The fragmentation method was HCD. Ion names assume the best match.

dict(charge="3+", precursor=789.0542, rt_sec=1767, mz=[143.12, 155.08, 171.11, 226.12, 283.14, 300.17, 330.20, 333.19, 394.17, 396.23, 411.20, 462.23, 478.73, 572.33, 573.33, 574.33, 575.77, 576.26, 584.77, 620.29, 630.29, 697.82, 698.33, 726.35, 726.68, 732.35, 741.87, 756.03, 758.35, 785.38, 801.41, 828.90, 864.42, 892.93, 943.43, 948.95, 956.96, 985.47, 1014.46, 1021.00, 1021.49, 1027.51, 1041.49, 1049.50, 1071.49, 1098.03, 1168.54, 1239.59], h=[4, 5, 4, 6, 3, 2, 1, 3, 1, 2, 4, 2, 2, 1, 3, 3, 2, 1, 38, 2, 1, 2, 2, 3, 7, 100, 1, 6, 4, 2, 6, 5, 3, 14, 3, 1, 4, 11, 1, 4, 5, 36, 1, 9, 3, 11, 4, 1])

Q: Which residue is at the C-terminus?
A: That is arginine (R).

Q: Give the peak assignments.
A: y(3) +GTR at 333.19 | y(4) +E at 462.23 | y(7) +PLE at 801.41 | y(9) +PE at 1027.51 | y(11) +PD at 1239.59 | y(11)^2 at 620.29 | y(13)^2 +SR at 741.87 | y(14)^2 +S at 785.38 | y(15)^2 +S at 828.90 | y(16)^2 +A at 864.42 | y(17)^2 +G at 892.93 | y(18)^2 +Q at 956.96 | y(19)^2 +G at 985.47 | y(20)^2 +A at 1021.00 | y(21)^2 +G at 1049.50 | y(22)^2 +P at 1098.03 | y(22)^3 at 732.35 | y(23)^3 +A at 756.03 | b(2) +VA at 171.11 | b(5) +PGA at 396.23 | a(2) at 143.12 | int APG at 226.12 | int PGAG at 283.14 | int PGAGQ at 411.20 | y(20)^2 iso1 at 1021.49

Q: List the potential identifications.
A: VAPGAGQGASSSRPDPEPLEEGTR
Reliability: 0.99
Lower-ranked matches: none